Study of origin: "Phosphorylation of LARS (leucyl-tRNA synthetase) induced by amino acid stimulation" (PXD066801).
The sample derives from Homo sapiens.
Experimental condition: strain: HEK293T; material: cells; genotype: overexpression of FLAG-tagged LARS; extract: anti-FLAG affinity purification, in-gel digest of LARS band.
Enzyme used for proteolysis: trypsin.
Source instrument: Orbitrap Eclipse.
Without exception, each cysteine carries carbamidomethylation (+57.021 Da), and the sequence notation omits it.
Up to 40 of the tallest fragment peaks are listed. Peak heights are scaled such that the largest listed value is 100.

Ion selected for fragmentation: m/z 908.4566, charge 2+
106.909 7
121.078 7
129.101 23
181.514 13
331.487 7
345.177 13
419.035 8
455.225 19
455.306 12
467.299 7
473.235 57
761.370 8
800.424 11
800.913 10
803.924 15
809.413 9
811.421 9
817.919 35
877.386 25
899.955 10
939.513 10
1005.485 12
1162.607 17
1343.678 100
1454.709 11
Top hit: TDKQPLQKPSHCTIY - 99%
Modifications: only the fixed ones
Molecular formula: C79H126N22O25S
Precursor error: +0.1 ppm
Explained intensity: 74%
Backbone bonds with an ion: 7 of 14
Protein's organism: Homo sapiens
Termini: one end was not made by the enzyme
Residues whose order the peaks leave open: T1-D2, P5-Q7, P9-T13
Labelled peaks:
345.177: b3
455.225: b4-H2O
467.299: int. KQPL
473.235: b4
761.370: b13^2
800.424: y13^2
809.413: b14-NH3^2
811.421: b7
817.919: b14^2
877.386: y7
899.955: parent-NH3^2
939.513: b8
1005.485: y8
1343.678: y11
1454.709: y12-NH3